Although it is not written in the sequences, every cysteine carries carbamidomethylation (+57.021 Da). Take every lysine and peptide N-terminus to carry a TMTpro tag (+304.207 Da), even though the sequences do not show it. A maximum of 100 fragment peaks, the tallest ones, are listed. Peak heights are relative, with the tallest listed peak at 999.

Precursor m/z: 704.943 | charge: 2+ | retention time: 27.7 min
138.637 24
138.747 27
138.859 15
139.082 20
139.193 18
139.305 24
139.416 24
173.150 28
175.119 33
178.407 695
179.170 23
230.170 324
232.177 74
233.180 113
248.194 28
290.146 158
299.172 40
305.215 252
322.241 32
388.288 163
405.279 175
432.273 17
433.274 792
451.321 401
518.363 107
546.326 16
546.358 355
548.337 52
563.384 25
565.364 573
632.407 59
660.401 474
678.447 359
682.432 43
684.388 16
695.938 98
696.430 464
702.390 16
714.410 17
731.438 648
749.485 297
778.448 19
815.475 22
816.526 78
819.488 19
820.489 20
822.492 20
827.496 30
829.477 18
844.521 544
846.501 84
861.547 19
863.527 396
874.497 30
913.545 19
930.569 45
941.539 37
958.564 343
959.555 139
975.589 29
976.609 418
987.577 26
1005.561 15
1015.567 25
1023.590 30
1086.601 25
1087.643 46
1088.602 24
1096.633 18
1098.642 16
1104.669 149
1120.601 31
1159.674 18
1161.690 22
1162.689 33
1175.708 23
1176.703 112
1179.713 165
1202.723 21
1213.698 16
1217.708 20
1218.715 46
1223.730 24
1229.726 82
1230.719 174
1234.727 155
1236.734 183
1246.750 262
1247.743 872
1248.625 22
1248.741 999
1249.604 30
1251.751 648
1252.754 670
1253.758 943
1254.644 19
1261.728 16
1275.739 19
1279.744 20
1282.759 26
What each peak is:
mz,ion
299.172,internal LNA
305.215,cleaved tag
405.279,a1
433.274,b1
451.321,y1
518.363,a2
546.358,b2
548.337,y2-NH3
565.364,y2
632.407,a3
660.401,b3
678.447,y3
695.938,parent-H2O²⁺
696.430,parent-NH3²⁺
714.410,b4-NH3
731.438,b4
749.485,y4
816.526,a5
827.496,b5-NH3
844.521,b5
846.501,y5-NH3
863.527,y5
930.569,a6
941.539,b6-NH3
958.564,b6
976.609,y6
Possible identities:
1. QLNALNK	99%
Elemental formula: C50[13C]14H111N13[15N]4O17; Monoisotopic mass: 1407.8695 Da; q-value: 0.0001

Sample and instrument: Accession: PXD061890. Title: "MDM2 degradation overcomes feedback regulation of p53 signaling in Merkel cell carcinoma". Species of origin: Homo sapiens. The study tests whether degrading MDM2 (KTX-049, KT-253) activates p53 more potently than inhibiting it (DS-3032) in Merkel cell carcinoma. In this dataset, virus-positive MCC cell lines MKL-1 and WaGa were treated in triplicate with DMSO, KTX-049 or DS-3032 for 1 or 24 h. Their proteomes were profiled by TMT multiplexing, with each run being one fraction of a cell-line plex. Proteolytic enzyme: trypsin. MS2 spectra: HCD, acquired on Orbitrap Fusion Lumos.